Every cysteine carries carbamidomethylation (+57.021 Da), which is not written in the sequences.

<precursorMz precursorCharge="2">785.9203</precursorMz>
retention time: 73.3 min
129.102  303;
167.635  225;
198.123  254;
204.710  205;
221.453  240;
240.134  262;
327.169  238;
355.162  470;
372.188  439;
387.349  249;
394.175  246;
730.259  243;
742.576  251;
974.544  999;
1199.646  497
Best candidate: KENPQPANSFLLGR (low)
Peak labels:
b2-H2O	240.134
b3-NH3	355.162
b3	372.188
y9	974.544
y11	1199.646

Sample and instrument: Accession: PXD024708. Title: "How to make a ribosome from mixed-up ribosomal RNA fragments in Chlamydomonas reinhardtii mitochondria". Derived from Chlamydomonas reinhardtii. Cleavage enzyme: trypsin. Instrument | Q Exactive.